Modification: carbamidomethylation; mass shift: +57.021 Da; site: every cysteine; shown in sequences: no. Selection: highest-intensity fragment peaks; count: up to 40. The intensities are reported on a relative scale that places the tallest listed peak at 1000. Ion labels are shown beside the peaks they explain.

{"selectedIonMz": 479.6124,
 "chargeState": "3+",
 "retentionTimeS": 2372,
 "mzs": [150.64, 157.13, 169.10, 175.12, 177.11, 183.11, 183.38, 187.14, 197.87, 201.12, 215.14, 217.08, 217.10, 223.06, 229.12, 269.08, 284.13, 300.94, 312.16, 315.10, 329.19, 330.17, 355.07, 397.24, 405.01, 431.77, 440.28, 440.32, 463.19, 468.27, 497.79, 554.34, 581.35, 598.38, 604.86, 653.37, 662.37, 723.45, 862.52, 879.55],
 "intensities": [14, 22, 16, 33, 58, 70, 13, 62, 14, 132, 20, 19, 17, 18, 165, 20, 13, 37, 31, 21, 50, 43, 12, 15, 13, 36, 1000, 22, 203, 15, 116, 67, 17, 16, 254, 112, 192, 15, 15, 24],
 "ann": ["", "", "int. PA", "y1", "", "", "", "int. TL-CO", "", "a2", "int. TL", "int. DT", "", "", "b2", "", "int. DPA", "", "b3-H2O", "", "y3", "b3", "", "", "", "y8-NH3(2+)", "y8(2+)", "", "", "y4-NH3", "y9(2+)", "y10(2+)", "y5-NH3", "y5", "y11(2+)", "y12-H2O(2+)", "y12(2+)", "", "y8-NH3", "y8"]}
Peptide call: IDTLDPALIRPGR
Posterior probability: 99%
Calculated mass: 1435.8147 Da; Error: +0.5 ppm; Share of listed intensity explained: 81%; Cleavages seen: 8 of 12; Observed mass: 1435.815 Da

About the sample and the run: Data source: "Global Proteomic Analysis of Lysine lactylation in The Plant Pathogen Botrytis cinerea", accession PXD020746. Mycelia grown in YEPD, lysed in urea buffer, TCA/acetone precipitated, trypsin digested, high-pH reverse-phase fractionated, anti-lactyllysine immunoaffinity enriched; nanoLC C18 reversed-phase, Q Exactive Orbitrap data-dependent MS/MS. Recorded for this sample: organism: Botrytis cinerea; strain: B05.10; material: mycelium; genotype: wild type; medium: YEPD; extract: anti-lactyllysine enriched tryptic peptides. Protease used: trypsin. The instrument was Q Exactive HF, and the fragmentation method was HCD.